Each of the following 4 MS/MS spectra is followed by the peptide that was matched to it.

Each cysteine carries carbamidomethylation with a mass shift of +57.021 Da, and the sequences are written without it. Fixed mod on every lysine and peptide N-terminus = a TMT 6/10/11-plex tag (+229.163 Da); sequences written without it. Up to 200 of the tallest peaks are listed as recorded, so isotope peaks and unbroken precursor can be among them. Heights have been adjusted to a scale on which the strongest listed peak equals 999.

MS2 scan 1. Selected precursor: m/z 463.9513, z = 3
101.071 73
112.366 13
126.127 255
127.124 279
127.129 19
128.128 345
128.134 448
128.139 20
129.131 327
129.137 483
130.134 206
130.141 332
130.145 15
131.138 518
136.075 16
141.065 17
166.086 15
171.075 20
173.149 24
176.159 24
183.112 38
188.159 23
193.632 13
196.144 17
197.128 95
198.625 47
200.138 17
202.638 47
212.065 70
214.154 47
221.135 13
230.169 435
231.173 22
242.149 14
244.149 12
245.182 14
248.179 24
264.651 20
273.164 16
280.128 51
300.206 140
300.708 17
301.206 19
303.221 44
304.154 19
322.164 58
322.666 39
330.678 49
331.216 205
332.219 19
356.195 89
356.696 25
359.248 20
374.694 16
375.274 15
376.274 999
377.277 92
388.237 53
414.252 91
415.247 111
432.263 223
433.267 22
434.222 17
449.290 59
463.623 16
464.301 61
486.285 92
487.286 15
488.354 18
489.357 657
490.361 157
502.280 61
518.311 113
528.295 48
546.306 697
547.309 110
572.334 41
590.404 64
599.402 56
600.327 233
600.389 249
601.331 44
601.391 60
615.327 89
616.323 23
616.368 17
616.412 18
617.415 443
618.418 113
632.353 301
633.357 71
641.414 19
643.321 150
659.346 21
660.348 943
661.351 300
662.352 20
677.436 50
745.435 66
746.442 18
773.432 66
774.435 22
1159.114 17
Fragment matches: 376.27 (y1); 489.36 (y2); 245.18 (y2^2); 617.42 (y3); 331.22 (b1); 432.26 (b2); 546.31 (b3); 660.35 (b4); 773.43 (b5); 359.25 (y1-NH3); 599.40 (y3-H2O); 600.39 (y3-NH3); 414.25 (b2-H2O); 528.30 (b3-H2O); 643.32 (b4-NH3); 303.22 (a1); 518.31 (a3); 632.35 (a4); 745.44 (a5); 214.15 (int IQ-CO); 242.15 (int IQ); 101.07 (immonium Q); 230.17 (tag ion); 126.13 (reporter); 127.12 (reporter); 127.13 (reporter); 128.13 (reporter); 128.13 (reporter); 128.14 (reporter); 129.13 (reporter); 129.14 (reporter); 130.13 (reporter); 130.14 (reporter); 130.15 (reporter); 131.14 (reporter); 231.17 (tag ion+i); 332.22 (b1+i); 377.28 (y1+i); 433.27 (b2+i); 490.36 (y2+i); 547.31 (b3+i); 601.39 (y3-NH3+i); 618.42 (y3+i); 633.36 (a4+i); 661.35 (b4+i); 662.35 (b4+2i); 746.44 (a5+i); 774.44 (b5+i)
Peptide: TTNNIQLK
Confidence in the match: 99%
Mass error: -5.2 ppm

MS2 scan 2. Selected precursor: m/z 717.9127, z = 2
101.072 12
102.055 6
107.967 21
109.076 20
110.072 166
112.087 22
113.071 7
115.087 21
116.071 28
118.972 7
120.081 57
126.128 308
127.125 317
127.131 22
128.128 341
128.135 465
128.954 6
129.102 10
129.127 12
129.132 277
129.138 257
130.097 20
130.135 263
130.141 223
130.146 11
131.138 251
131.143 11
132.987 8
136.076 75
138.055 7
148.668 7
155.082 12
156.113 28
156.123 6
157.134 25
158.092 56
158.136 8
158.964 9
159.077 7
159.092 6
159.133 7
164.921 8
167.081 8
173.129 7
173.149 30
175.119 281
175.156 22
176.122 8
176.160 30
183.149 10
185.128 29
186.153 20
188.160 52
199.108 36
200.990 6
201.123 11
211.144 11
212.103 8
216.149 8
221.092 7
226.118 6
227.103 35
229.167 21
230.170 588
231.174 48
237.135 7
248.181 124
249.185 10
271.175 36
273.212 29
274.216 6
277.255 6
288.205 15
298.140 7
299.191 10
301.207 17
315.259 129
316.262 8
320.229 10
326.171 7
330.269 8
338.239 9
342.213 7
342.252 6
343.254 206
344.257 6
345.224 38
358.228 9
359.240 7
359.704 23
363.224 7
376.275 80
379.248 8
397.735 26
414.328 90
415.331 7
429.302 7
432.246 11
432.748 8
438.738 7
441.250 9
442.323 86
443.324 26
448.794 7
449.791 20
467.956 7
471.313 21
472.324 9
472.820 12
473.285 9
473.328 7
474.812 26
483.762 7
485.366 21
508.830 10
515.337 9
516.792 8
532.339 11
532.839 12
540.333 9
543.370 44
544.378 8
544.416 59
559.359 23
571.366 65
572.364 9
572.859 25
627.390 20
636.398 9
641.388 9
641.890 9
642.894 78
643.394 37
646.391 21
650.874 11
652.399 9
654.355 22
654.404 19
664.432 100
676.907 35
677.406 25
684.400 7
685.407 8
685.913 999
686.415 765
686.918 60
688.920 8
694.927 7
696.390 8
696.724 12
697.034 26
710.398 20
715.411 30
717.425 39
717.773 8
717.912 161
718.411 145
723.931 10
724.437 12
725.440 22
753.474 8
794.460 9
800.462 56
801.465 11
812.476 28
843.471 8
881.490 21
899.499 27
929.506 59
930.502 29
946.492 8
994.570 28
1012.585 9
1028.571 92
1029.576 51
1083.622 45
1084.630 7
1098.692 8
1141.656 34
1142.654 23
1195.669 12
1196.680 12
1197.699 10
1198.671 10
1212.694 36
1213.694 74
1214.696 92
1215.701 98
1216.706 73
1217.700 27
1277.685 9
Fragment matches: 175.12 (y1); 288.21 (y2); 359.24 (y3); 472.32 (y4); 559.36 (y5); 646.39 (y6); 343.25 (b1); 442.32 (b2); 571.37 (b3); 158.09 (y1-NH3); 271.18 (y2-NH3); 342.21 (y3-NH3); 800.46 (y8-CH4SO); 929.51 (y9-CH4SO); 1028.57 (y10-CH4SO); 654.40 (b4-CH4SO); 725.44 (b5-CH4SO); 812.48 (b6-CH4SO); 899.50 (b7-CH4SO); 1012.59 (b8-CH4SO); 1083.62 (b9-CH4SO); 315.26 (a1); 414.33 (a2); 543.37 (a3); 685.91 (p-CH4SO^2); 717.91 (p^2); 102.06 (immonium E); 112.09 (immonium R-NH3); 230.17 (tag ion); 126.13 (reporter); 127.13 (reporter); 127.13 (reporter); 128.13 (reporter); 128.14 (reporter); 129.13 (reporter); 129.13 (reporter); 129.14 (reporter); 130.14 (reporter); 130.14 (reporter); 130.15 (reporter); 131.14 (reporter); 131.14 (reporter); 176.12 (y1+i); 231.17 (tag ion+i); 316.26 (a1+i); 344.26 (b1+i); 415.33 (a2+i); 443.32 (b2+i); 544.38 (a3+i); 572.36 (b3+i); 686.42 (p-CH4SO^2+i); 686.92 (p-CH4SO^2+2i); 718.41 (p^2+i); 801.47 (y8-CH4SO+i); 930.50 (y9-CH4SO+i); 1029.58 (y10-CH4SO+i); 1084.63 (b9-CH4SO+i)
Peptide: LVEM[+15.9949]ASSLAIR
Confidence in the match: 99%
Mass error: -0.4 ppm

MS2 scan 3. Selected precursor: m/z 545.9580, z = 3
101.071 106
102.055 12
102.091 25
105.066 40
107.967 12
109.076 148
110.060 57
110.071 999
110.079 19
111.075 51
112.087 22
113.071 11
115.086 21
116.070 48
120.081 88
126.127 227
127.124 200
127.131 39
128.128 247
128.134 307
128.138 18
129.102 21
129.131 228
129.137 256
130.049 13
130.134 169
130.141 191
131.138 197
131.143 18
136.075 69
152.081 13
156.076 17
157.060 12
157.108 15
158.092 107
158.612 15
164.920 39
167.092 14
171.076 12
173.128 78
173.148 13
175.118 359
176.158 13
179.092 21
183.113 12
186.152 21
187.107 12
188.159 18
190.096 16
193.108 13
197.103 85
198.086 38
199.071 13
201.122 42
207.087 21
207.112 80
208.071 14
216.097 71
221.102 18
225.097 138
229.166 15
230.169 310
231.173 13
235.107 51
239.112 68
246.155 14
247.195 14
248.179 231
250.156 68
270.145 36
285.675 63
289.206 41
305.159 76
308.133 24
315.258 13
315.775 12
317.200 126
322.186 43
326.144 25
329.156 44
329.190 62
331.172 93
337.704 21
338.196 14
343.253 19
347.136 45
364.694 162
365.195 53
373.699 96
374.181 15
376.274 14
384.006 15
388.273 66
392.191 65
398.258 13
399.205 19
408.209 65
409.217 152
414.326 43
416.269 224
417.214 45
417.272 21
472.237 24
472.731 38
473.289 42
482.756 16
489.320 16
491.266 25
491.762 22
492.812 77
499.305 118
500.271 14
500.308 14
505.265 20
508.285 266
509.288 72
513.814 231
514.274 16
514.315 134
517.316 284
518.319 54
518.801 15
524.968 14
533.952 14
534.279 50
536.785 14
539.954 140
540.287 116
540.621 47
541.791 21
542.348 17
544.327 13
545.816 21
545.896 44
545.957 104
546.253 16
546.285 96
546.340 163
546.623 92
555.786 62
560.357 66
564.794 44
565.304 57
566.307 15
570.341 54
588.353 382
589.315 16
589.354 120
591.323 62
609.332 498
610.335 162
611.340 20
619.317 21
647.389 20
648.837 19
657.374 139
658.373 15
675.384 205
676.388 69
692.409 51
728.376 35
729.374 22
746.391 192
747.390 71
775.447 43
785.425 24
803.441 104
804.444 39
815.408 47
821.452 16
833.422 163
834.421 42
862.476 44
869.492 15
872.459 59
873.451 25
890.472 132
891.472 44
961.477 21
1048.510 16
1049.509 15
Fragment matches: 175.12 (y1); 322.19 (y2); 409.22 (y3); 508.29 (y4); 609.33 (y5); 746.39 (y6); 373.70 (y6^2); 833.42 (y7); 417.21 (y7^2); 961.48 (y8); 1048.51 (y9); 317.20 (b1); 416.27 (b2); 517.32 (b3); 588.35 (b4); 675.38 (b5); 803.44 (b6); 890.47 (b7); 514.27 (b8^2); 564.79 (b9^2); 157.11 (y1-H2O); 158.09 (y1-NH3); 305.16 (y2-NH3); 392.19 (y3-NH3); 591.32 (y5-H2O); 728.38 (y6-H2O); 364.69 (y6-H2O^2); 815.41 (y7-H2O); 408.21 (y7-H2O^2); 472.24 (y8-H2O^2); 472.73 (y8-NH3^2); 398.26 (b2-H2O); 499.31 (b3-H2O); 570.34 (b4-H2O); 657.37 (b5-H2O); 785.43 (b6-H2O); 872.46 (b7-H2O); 873.45 (b7-NH3); 505.27 (b8-H2O^2); 555.79 (b9-H2O^2); 648.84 (b11-H2O^2); 289.21 (a1); 388.27 (a2); 489.32 (a3); 560.36 (a4); 647.39 (a5); 775.45 (a6); 862.48 (a7); 539.95 (p-H2O^3); 545.96 (p^3); 173.13 (int VT-CO); 183.11 (int VT-H2O); 187.11 (int VS); 197.10 (int SH-CO); 198.09 (int SQ-H2O); 201.12 (int VT); 207.09 (int SH-H2O); 207.11 (int SF-CO); 216.10 (int SQ); 221.10 (int HT-H2O); 225.10 (int SH); 235.11 (int SF); 239.11 (int HT); 308.13 (int SHT-H2O); 326.14 (int SHT); 101.07 (immonium Q); 110.07 (immonium H); 112.09 (immonium R-NH3); 120.08 (immonium F); 230.17 (tag ion); 126.13 (reporter); 127.12 (reporter); 127.13 (reporter); 128.13 (reporter); 128.13 (reporter); 128.14 (reporter); 129.13 (reporter); 129.14 (reporter); 130.13 (reporter); 130.14 (reporter); 131.14 (reporter); 131.14 (reporter); 111.08 (immonium H+i); 231.17 (tag ion+i); 365.20 (y6-H2O^2+i); 417.27 (b2+i); 500.31 (b3-H2O+i); 509.29 (y4+i); 518.32 (b3+i); 540.29 (p-H2O^3+i); 540.62 (p-H2O^3+2i); 589.35 (b4+i); 610.34 (y5+i); 611.34 (y5+2i); 658.37 (b5-H2O+i); 676.39 (b5+i); 729.37 (y6-H2O+i); 747.39 (y6+i); 804.44 (b6+i); 834.42 (y7+i); 891.47 (b7+i); 1049.51 (y9+i)
Peptide: SVTASQSHTVSFR
Confidence in the match: 99%
Mass error: -3.5 ppm

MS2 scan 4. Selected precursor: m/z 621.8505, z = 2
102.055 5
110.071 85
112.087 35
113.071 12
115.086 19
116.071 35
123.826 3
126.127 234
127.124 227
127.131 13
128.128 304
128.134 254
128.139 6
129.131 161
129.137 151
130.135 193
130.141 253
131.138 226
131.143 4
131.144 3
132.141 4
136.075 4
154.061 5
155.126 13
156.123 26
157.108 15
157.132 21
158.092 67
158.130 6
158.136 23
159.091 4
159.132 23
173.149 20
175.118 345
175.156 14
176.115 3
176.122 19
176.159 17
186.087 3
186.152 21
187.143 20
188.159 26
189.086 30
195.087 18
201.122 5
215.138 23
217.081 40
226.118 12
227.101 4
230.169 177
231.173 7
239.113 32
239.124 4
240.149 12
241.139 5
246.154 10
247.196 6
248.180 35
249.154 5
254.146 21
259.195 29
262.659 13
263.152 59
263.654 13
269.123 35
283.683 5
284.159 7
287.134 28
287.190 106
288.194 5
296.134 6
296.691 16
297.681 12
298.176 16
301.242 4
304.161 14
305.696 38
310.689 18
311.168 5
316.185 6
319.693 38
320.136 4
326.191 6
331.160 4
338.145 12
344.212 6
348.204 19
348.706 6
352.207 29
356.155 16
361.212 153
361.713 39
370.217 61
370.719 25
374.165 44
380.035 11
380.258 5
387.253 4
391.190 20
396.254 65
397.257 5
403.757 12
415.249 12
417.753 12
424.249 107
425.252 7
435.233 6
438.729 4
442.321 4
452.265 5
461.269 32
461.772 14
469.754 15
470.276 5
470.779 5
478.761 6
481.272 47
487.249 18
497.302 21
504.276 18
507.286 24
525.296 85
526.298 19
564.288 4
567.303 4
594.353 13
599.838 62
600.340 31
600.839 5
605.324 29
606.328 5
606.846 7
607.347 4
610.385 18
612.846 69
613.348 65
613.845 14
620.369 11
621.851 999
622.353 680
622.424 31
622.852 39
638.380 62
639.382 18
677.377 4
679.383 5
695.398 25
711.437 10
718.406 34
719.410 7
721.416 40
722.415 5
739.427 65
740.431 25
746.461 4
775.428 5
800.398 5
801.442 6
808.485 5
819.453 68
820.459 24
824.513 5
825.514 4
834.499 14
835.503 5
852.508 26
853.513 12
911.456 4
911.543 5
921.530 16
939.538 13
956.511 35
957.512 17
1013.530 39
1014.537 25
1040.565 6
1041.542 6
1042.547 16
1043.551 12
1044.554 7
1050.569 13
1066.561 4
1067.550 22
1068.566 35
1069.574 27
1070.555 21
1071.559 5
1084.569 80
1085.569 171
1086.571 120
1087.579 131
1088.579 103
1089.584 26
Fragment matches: 175.12 (y1); 304.16 (y2); 391.19 (y3); 504.28 (y4); 605.32 (y5); 718.41 (y6); 819.45 (y7); 956.51 (y8); 478.76 (y8^2); 287.19 (b1); 424.25 (b2); 525.30 (b3); 638.38 (b4); 319.69 (b4^2); 739.43 (b5); 370.22 (b5^2); 852.51 (b6); 939.54 (b7); 470.28 (b7^2); 157.11 (y1-H2O); 158.09 (y1-NH3); 287.13 (y2-NH3); 374.17 (y3-NH3); 487.25 (y4-NH3); 801.44 (y7-H2O); 469.75 (y8-H2O^2); 507.29 (b3-H2O); 310.69 (b4-H2O^2); 721.42 (b5-H2O); 361.21 (b5-H2O^2); 834.50 (b6-H2O); 417.75 (b6-H2O^2); 921.53 (b7-H2O); 461.27 (b7-H2O^2); 1050.57 (b8-H2O); 259.20 (a1); 396.25 (a2); 497.30 (a3); 610.39 (a4); 711.44 (a5); 824.51 (a6); 911.54 (a7); 612.85 (p-H2O^2); 621.85 (p^2); 187.14 (int TL-CO); 189.09 (int SE-CO); 201.12 (int LS); 215.14 (int TL); 217.08 (int SE); 239.11 (int HT); 298.18 (int TLT-H2O); 316.19 (int TLT); 102.06 (immonium E); 110.07 (immonium H); 112.09 (immonium R-NH3); 230.17 (tag ion); 126.13 (reporter); 127.12 (reporter); 127.13 (reporter); 128.13 (reporter); 128.13 (reporter); 128.14 (reporter); 129.13 (reporter); 129.14 (reporter); 130.14 (reporter); 130.14 (reporter); 131.14 (reporter); 131.14 (reporter); 131.14 (reporter); 132.14 (reporter+i); 176.12 (y1+i); 231.17 (tag ion+i); 288.19 (b1+i); 361.71 (b5-H2O^2+i); 370.72 (b5^2+i); 397.26 (a2+i); 425.25 (b2+i); 461.77 (b7-H2O^2+i); 470.78 (b7^2+i); 526.30 (b3+i); 606.33 (y5+i); 613.35 (p-H2O^2+i); 613.85 (p-H2O^2+2i); 622.35 (p^2+i); 622.85 (p^2+2i); 639.38 (b4+i); 719.41 (y6+i); 722.42 (b5-H2O+i); 740.43 (b5+i); 820.46 (y7+i); 825.51 (a6+i); 835.50 (b6-H2O+i); 853.51 (b6+i); 957.51 (y8+i)
Peptide: GHTLTLSER
Confidence in the match: 99%
Mass error: -5.3 ppm

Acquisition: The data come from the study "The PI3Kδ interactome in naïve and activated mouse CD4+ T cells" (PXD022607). Sampled organism(s): Mus musculus. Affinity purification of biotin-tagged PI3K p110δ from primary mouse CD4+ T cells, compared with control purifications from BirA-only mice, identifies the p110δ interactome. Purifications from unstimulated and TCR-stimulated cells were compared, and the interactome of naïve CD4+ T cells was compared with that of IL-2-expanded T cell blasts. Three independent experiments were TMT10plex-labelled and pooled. Conditions of this sample: material: CD4+ T cell blasts; extract: streptavidin affinity purification; mixed: p110δ-AviTag vs control pull-down, unstimulated vs TCR-stimulated. Digestion was done with trypsin. Setup: Q Exactive Plus, HCD.